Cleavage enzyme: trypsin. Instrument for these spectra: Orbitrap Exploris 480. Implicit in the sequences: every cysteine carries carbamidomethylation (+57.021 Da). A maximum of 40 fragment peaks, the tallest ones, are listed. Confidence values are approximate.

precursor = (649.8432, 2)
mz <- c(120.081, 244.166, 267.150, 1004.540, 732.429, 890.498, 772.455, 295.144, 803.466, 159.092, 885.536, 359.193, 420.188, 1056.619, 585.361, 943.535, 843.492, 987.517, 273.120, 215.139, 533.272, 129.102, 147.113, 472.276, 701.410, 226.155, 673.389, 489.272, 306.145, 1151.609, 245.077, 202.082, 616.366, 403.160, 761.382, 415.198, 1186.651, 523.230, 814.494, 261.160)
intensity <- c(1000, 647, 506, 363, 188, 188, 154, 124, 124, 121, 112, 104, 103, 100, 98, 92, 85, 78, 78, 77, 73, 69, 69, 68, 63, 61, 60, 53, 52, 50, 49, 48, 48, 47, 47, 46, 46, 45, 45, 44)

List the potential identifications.
FFNSAFLIDPK (very strong, 99%)

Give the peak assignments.
147.113 -> y1, 244.166 -> y2, 359.193 -> y3, 472.276 -> y4, 585.361 -> y5, 732.429 -> y6, 803.466 -> y7, 890.498 -> y8, 1004.540 -> y9, 1151.609 -> y10, 295.144 -> b2, 129.102 -> y1-H2O, 226.155 -> y2-H2O, 987.517 -> y9-NH3, 267.150 -> a2, 202.082 -> int(NS), 261.160 -> int(FL), 273.120 -> int(NSA), 306.145 -> int(SAF), 420.188 -> int(FNSA), 489.272 -> int(FLID), 120.081 -> imm(F)
Looks chimeric with: IDWLVEQGIVK, 2+, precursor 650.37. Ions: 415.198 -> b3, 673.389 -> y6, 772.455 -> y7, 885.536 -> y8, 1186.651 -> y10